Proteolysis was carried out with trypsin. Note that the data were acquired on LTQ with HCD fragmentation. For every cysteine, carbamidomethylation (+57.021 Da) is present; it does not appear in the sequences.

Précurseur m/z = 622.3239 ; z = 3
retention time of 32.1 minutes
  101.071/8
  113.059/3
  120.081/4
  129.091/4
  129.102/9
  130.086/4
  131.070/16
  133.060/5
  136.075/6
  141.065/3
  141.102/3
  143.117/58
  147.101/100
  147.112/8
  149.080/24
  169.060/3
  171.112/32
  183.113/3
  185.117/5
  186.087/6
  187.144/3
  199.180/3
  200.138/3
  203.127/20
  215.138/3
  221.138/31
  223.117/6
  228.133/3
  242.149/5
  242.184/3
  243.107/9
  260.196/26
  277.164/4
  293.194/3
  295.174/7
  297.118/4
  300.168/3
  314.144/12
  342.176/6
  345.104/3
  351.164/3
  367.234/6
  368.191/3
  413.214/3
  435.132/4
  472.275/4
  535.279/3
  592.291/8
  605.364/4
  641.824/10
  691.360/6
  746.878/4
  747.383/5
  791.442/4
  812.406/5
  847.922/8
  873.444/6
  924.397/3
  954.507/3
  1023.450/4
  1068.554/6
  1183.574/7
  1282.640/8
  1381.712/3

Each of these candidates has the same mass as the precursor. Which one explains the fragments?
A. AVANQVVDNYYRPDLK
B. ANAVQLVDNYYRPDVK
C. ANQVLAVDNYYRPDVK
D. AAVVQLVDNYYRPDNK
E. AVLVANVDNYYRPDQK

A fits best.

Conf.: almost certain, 99%
Peaks accounted for: a2 143.117, b2 171.112, y2 260.196, internal-ANQ 314.144, y10(2+) 641.824, y1-H2O 129.102, y10 1282.640, y1 147.112, y9(2+) 592.291, imm(Q) 101.071, y14(2+) 847.922, y9 1183.574, y11(2+) 691.360, imm(Y) 136.075, y8 1068.554, internal-NQV 342.176, y12-NH3(2+) M+1 747.383, b3 242.149, y13(2+) 812.406, y4 472.275, y12-NH3(2+) 746.878, y1-NH3 130.086, y6 791.442, y11 1381.712, y2-H2O 242.184, internal-VANQ 413.214, y7 954.507